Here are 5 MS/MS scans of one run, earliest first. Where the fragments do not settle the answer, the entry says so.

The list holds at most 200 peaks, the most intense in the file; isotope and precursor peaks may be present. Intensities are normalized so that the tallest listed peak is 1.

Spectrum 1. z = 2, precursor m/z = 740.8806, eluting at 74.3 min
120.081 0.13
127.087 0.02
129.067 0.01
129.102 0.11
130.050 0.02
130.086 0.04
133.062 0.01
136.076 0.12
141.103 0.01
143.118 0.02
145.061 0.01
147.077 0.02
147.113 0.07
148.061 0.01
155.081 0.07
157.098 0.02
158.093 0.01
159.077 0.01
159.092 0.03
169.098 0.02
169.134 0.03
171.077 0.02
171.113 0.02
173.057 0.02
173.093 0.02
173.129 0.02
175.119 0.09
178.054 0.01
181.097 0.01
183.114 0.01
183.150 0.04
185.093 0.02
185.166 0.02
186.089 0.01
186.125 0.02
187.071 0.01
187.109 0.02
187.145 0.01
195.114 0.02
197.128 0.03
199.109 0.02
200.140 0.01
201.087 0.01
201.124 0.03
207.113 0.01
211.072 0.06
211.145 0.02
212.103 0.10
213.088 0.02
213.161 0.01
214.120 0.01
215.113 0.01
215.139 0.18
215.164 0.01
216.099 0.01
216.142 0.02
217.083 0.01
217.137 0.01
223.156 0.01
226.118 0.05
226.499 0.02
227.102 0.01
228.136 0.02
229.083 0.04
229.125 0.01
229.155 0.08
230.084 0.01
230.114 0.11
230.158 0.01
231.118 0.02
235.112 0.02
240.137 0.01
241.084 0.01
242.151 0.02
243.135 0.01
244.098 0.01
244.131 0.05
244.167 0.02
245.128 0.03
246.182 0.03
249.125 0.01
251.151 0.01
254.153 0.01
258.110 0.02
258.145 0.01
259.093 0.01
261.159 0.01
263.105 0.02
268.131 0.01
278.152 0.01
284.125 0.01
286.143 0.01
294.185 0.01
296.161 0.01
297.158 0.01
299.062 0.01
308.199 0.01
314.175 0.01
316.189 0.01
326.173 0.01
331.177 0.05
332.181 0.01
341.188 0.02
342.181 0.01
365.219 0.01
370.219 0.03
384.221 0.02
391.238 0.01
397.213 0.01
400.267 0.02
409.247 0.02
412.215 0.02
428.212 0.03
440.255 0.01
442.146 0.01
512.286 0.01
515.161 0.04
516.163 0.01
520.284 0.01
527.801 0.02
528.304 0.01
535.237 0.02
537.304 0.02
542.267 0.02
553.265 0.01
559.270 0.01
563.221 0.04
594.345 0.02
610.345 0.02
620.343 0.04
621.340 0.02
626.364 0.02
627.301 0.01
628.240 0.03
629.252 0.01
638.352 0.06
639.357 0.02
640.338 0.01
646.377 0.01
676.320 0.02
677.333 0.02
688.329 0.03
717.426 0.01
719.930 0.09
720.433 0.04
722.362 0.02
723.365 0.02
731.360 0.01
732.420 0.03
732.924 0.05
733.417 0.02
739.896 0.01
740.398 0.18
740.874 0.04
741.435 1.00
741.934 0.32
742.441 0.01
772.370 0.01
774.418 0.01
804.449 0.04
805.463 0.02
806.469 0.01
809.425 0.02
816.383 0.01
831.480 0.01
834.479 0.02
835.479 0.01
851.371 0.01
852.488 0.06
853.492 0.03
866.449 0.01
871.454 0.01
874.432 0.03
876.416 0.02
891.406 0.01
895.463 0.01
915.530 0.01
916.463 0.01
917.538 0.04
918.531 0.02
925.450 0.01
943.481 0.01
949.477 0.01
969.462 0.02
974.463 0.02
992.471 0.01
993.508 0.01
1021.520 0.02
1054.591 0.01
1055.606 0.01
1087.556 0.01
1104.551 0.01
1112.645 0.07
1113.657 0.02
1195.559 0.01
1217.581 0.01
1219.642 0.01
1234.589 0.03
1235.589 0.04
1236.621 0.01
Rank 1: DFYHLSAGTLEVK isolated at M+1 (prob. 99%)
Peak identities: 120.081 is imm F, 129.102 is y1-H2O+, 130.086 is y1-NH3+, 136.076 is imm Y, 147.113 is y1+, 212.103 is int. AGT-H2O, 216.099 is int. SAG, 229.155 is y2-NH3+, 230.114 is int. AGT, 230.158 is y2-NH3+ 13C, 231.118 is int. AGT 13C, 235.112 is a2+, 246.182 is y2+, 263.105 is b2+, 527.801 is y10++, 528.304 is y10++ 13C, 535.237 is a4+, 553.265 is b10++, 563.221 is b4+, 646.377 is y6+, 676.320 is b5+, 717.426 is y7+, 804.449 is y8+, 816.383 is b7-H2O+, 891.406 is b8+, 917.538 is y9+, 992.471 is b9+, 1054.591 is y10+, 1234.589 is b11+, 1235.589 is b11+ 13C

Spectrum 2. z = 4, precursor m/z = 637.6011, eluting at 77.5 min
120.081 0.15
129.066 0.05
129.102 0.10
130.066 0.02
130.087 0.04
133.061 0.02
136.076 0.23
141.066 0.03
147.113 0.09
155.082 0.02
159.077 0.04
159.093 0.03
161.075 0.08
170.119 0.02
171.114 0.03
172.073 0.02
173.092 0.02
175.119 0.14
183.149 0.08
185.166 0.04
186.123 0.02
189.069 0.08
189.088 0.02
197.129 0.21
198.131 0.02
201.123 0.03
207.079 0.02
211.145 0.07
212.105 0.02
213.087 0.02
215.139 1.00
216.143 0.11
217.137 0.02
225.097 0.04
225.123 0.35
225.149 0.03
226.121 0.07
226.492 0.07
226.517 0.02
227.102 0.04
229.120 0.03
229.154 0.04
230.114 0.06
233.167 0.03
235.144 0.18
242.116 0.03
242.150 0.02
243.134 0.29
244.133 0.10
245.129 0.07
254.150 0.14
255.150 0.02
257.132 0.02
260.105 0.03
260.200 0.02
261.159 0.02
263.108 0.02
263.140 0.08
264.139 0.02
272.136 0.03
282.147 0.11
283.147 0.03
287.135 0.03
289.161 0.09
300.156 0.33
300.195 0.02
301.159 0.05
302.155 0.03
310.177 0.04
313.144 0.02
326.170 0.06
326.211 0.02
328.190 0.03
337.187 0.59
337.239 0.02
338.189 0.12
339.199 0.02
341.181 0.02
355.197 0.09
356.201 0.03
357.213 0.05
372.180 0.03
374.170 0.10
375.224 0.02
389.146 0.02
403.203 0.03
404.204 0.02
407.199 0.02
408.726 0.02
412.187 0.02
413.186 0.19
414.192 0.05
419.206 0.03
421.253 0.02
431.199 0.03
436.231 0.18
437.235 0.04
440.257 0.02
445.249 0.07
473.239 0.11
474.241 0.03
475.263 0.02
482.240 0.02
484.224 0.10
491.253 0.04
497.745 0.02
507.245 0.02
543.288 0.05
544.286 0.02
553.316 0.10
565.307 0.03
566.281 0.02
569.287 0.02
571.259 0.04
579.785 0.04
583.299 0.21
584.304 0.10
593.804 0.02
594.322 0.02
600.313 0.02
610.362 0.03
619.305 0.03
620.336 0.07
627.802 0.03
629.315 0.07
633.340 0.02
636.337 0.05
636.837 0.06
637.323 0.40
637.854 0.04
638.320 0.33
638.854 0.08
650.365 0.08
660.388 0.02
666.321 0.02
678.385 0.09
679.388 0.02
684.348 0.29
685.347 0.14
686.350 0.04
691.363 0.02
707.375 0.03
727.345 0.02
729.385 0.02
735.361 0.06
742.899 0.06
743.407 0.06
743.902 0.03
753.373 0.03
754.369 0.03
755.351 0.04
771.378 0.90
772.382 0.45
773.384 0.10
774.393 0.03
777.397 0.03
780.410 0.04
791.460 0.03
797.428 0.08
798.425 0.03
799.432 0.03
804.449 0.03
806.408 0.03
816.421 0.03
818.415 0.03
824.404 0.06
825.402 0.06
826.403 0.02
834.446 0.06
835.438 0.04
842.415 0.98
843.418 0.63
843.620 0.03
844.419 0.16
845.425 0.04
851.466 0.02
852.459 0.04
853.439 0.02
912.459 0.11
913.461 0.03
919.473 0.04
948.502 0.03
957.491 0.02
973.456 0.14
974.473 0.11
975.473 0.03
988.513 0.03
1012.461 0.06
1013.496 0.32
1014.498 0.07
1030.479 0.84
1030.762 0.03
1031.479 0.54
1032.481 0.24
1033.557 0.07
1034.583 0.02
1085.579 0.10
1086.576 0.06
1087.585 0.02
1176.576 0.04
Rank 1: LNIHSISSPLGTQLPHASGAAYALK isolated at M+1 (prob. 70%); else something unlisted (prob. 30%)
Peak identities: 129.102 is y1-H2O+, 130.087 is y1-NH3+, 136.076 is imm Y, 147.113 is y1+, 260.200 is y2+, 310.177 is y6-NH3++, 475.263 is b9++, 543.288 is y11++, 565.307 is b5+, 660.388 is b6-H2O+, 678.385 is b6+, 679.388 is b6+ 13C, 742.899 is y15++, 780.410 is y8+, 834.446 is b8-H2O+, 835.438 is b8-NH3+, 851.466 is y9+, 852.459 is b8+, 988.513 is y10+, 1085.579 is y11+, 1086.576 is y11+ 13C, 1087.585 is y11+ 13C2

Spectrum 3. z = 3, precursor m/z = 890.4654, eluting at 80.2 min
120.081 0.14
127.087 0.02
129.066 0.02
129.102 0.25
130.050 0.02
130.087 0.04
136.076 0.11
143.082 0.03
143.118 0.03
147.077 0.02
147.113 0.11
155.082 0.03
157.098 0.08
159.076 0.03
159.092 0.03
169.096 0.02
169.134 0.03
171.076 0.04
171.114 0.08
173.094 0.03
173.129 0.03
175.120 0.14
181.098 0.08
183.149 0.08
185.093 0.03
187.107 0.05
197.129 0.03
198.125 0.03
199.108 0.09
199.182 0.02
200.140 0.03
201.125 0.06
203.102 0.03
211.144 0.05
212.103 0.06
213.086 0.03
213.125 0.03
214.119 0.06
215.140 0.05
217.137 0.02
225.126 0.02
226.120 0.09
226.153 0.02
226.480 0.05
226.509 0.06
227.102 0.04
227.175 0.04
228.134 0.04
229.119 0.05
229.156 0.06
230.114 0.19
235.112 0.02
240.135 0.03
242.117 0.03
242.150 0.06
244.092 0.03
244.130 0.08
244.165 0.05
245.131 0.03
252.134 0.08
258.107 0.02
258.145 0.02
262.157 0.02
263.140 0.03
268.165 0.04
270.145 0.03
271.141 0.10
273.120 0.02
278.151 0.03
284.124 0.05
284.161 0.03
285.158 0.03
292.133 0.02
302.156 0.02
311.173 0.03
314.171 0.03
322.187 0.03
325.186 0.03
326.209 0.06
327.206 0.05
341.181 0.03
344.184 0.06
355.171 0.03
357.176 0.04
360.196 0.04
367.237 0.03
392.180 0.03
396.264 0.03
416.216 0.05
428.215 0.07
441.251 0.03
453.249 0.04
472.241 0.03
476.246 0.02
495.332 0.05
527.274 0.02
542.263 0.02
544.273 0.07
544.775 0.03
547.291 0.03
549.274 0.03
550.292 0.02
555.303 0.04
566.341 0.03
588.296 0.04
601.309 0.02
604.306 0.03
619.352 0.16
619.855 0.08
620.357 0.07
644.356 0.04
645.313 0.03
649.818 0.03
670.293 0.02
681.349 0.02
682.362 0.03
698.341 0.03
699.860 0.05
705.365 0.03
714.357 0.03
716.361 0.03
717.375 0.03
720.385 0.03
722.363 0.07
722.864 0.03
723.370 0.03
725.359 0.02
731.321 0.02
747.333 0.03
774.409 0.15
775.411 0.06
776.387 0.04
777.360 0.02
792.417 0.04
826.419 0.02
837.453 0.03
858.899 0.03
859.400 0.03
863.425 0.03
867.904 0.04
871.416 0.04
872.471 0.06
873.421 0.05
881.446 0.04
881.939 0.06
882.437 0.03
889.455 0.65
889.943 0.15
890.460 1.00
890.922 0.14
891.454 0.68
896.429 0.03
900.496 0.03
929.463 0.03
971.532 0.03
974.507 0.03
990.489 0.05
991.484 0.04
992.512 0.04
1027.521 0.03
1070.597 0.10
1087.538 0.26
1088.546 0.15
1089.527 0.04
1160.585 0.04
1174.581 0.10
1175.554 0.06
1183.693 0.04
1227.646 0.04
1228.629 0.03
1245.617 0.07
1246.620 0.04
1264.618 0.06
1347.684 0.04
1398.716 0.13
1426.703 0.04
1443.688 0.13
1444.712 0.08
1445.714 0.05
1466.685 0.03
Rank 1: [Carbamyl]-IGINYQKPVAVPTASPTDGGLASVDR (prob. 40%); else something unlisted (prob. 60%)
Peak identities: 129.102 is a1+, 136.076 is imm Y, 157.098 is b1+, 175.120 is y1+, 214.119 is b2+, 228.134 is int. GGL, 230.114 is y4-NH3++, 240.135 is int. ASV-H2O, 242.150 is int. GLA, 252.134 is int. PTA-H2O, 258.145 is int. ASV, 268.165 is int. PVA, 270.145 is int. PTA, 273.120 is y2-NH3+, 285.158 is int. GIN, 327.206 is b3+, 357.176 is int. PTAS, 367.237 is int. PVAV, 396.264 is int. KPVA, 441.251 is b4+, 476.246 is y4+, 544.273 is y11++, 544.775 is y11++ 13C, 547.291 is y5+, 555.303 is b10-H2O++, 604.306 is b5+, 714.357 is b6-H2O+, 717.375 is y7+, 722.363 is y15++, 722.864 is y15++ 13C, 723.370 is y15++ 13C2, 774.409 is y8+, 775.411 is y8+ 13C, 871.416 is y9-H2O+, 990.489 is y10+, 991.484 is y10+ 13C, 1087.538 is y11+, 1088.546 is y11+ 13C, 1174.581 is y12+, 1228.629 is y24++, 1245.617 is y13+, 1246.620 is y13+ 13C, 1426.703 is y15-NH3+, 1443.688 is y15+

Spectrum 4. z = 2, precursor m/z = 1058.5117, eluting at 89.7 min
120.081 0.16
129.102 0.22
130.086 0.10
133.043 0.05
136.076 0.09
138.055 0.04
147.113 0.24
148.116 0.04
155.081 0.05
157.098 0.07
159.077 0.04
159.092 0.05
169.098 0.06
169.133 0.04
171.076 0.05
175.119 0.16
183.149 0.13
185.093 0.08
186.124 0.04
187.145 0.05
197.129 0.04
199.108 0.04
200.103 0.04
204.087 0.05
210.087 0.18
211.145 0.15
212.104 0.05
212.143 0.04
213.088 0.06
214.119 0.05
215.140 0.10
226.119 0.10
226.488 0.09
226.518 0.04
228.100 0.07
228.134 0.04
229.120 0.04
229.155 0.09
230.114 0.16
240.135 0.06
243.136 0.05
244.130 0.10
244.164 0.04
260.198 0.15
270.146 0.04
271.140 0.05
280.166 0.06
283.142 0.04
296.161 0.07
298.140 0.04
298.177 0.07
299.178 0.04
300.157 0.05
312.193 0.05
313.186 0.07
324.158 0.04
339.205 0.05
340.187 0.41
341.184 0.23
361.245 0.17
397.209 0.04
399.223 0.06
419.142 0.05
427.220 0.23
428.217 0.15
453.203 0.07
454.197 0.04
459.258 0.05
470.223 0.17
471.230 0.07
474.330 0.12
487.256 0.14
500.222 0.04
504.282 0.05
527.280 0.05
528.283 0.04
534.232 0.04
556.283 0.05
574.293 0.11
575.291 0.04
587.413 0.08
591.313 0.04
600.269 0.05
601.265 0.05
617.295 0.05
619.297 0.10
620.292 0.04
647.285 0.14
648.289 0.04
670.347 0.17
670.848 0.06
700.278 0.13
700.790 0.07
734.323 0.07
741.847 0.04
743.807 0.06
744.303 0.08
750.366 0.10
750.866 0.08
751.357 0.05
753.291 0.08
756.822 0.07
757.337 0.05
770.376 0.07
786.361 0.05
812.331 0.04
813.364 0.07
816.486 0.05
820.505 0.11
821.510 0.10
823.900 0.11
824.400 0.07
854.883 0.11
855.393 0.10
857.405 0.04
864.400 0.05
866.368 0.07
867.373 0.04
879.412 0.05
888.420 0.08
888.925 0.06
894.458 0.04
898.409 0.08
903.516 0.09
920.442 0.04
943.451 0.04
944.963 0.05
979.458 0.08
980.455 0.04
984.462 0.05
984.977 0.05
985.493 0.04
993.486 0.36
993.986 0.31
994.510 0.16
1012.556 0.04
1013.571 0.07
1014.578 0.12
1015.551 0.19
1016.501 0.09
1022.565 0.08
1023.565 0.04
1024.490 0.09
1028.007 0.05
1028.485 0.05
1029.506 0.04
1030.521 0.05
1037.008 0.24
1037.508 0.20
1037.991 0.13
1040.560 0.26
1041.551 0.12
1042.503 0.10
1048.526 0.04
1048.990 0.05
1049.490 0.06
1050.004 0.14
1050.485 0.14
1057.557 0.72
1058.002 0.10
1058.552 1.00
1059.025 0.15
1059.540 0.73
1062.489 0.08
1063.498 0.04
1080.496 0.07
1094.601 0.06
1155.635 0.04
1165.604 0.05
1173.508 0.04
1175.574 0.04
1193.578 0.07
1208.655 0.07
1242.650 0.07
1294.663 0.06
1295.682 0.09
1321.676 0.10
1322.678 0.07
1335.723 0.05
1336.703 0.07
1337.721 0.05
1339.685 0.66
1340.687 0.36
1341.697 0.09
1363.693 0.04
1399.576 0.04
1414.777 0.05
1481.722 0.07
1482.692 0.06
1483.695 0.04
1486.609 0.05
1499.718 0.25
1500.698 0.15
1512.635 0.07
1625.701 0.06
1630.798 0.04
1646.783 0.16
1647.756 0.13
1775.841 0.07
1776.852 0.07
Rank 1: [Carbamyl]-SPLEFC[Carbamidomethyl]PSDHSNDILTIK (prob. 90%)
Peak identities: 120.081 is imm F, 129.102 is y1-H2O+, 130.086 is y1-NH3+, 133.043 is imm C(cam), 147.113 is y1+, 148.116 is y1+ 13C, 200.103 is a2+, 210.087 is b2-H2O+, 228.100 is b2+, 260.198 is y2+, 313.186 is a3+, 340.187 is int. PLE, 341.184 is b3+, 361.245 is y3+, 470.223 is b4+, 471.230 is b4+ 13C, 474.330 is y4+, 487.256 is int. PLEF, 587.413 is y5+, 617.295 is b5+, 647.285 is int. PLEFC[Carbamidomethyl], 648.289 is int. PLEFC[Carbamidomethyl] 13C, 670.347 is y12++, 670.848 is y12++ 13C, 741.847 is y13-NH3++, 750.366 is y13++, 750.866 is y13++ 13C, 816.486 is y7+, 823.900 is y14++, 824.400 is y14++ 13C, 879.412 is y15-H2O++, 888.420 is y15++, 888.925 is y15++ 13C, 903.516 is y8+, 944.963 is y16++, 984.977 is y17-NH3++, 993.486 is y17++, 993.986 is y17++ 13C, 1022.565 is y9-H2O+, 1023.565 is y9-H2O+ 13C, 1040.560 is y9+, 1050.004 is p-NH3++, 1242.650 is y11+, 1321.676 is y12-H2O+, 1322.678 is y12-H2O+ 13C, 1339.685 is y12+, 1340.687 is y12+ 13C, 1341.697 is y12+ 13C2, 1481.722 is y13-H2O+, 1482.692 is y13-NH3+, 1483.695 is y13-NH3+ 13C, 1499.718 is y13+, 1646.783 is y14+, 1775.841 is y15+, 1776.852 is y15+ 13C

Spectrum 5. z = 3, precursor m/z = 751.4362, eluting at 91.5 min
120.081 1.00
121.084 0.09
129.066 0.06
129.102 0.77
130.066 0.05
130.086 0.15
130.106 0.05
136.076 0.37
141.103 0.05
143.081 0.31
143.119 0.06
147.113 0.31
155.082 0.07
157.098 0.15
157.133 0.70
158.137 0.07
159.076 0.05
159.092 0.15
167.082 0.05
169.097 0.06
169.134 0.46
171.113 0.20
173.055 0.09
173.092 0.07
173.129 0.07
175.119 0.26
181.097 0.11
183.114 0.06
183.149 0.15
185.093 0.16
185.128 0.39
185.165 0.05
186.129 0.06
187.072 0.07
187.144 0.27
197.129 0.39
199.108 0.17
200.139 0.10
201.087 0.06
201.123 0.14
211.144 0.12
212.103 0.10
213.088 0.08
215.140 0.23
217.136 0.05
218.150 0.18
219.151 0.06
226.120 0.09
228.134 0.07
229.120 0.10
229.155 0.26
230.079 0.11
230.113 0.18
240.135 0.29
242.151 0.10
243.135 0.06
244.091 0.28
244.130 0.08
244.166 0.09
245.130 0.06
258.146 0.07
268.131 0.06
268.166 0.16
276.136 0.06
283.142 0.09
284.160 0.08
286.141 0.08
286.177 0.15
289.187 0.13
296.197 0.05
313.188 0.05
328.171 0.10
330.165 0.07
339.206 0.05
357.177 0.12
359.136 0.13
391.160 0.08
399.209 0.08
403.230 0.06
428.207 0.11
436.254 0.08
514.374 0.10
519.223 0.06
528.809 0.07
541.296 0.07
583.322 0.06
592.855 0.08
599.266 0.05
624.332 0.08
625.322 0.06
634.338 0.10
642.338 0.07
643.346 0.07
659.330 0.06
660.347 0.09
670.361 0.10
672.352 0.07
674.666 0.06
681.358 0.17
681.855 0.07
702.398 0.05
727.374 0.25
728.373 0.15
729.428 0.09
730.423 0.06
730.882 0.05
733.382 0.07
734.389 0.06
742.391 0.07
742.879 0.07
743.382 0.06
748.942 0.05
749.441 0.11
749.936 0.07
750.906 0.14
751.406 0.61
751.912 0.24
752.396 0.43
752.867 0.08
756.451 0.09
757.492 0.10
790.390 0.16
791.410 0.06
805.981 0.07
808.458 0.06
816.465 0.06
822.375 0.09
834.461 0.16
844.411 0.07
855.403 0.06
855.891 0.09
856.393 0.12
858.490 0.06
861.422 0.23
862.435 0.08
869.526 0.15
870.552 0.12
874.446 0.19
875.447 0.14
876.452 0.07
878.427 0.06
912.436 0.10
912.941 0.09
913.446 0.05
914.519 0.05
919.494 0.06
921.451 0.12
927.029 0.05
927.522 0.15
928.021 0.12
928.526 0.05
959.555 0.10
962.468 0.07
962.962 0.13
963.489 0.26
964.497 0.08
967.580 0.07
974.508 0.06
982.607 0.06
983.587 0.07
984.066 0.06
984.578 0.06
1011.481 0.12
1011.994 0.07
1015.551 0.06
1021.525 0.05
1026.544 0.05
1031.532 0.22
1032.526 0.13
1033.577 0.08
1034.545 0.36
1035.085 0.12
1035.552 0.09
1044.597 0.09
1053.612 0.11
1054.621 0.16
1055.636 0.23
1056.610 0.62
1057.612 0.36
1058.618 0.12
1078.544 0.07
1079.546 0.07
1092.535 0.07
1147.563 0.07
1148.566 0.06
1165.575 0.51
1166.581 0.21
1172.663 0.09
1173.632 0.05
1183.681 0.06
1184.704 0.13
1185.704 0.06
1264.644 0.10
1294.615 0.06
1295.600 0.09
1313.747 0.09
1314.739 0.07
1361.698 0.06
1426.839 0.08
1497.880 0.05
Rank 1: ALTLDQLALEKPTGAN[Deamidated]TLLLR (prob. 85%); else something unlisted (prob. 15%)
Peak identities: 157.133 is a2+, 158.137 is a2+ 13C, 175.119 is y1+, 185.128 is b2+, 268.166 is b3-H2O+, 286.177 is b3+, 514.374 is y4+, 528.809 is y10++, 592.855 is y11++, 624.332 is b6-H2O+, 625.322 is b6-NH3+, 749.441 is y14++, 749.936 is y14++ 13C, 805.981 is y15++, 808.458 is b8-H2O+, 927.522 is y17++, 928.021 is y17++ 13C, 928.526 is y17++ 13C2, 959.555 is y9+, 984.066 is y18++, 1056.610 is y10+, 1057.612 is y10+ 13C, 1058.618 is y10+ 13C2, 1184.704 is y11+, 1185.704 is y11+ 13C, 1313.747 is y12+, 1314.739 is y12+ 13C, 1426.839 is y13+, 1497.880 is y14+

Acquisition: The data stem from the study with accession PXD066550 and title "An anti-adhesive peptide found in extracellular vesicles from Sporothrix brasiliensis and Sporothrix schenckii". The sample originates from Sporothrix sp. Enzyme: trypsin. MS2 spectra: HCD, acquired on Orbitrap Exploris 480.